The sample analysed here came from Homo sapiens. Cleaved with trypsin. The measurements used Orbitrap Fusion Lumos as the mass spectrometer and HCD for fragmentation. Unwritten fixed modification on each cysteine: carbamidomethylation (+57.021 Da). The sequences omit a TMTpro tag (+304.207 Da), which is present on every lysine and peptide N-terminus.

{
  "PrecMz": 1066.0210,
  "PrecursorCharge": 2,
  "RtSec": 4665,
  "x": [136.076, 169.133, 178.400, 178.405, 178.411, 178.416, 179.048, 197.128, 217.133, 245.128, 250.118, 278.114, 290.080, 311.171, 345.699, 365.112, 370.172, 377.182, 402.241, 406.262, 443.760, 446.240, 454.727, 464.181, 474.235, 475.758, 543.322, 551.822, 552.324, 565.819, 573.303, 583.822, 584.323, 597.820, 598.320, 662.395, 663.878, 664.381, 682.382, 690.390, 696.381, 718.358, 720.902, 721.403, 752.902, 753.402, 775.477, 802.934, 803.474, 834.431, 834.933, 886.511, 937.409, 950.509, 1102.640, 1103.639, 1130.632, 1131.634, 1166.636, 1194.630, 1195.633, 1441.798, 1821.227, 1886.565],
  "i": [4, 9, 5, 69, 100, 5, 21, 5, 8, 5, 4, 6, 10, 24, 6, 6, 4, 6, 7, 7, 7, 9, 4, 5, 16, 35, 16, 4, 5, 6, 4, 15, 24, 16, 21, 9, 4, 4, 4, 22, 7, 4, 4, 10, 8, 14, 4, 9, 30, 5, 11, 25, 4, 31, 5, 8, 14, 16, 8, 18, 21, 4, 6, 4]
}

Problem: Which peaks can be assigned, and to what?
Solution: 179.048 -> y1 +C | 365.112 -> y3 +GE | 464.181 -> y4 +V | 937.409 -> y8 | 406.262 -> b1 +T | 543.322 -> b2 +H | 690.390 -> b3 +F | 803.474 -> b4 +L | 950.509 -> b5 +M[+15.9949] | 1194.630 -> b7 +PF | 597.820 -> b7(2+) | 752.902 -> b10(2+) +PVN | 834.431 -> b11(2+) +Y | 290.080 -> y2-H2O | 886.511 -> b5-CH4SO | 1130.632 -> b7-CH4SO | 662.395 -> a3 | 775.477 -> a4 | 1166.636 -> a7 | 311.171 -> internal PVN | 377.182 -> internal VNY | 474.235 -> internal PVNY | 573.303 -> internal PVNYV | 718.358 -> internal PFPVNY | 136.076 -> imm Y | 598.320 -> b7(2+) M+1 | 753.402 -> b10(2+) M+1 | 1131.634 -> b7-CH4SO M+1 | 1195.633 -> b7 M+1

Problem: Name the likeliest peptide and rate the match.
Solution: THFLM[+15.9949]PFPVNYVGEC
Certainty: 99%

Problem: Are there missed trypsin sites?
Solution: Missed sites: 0.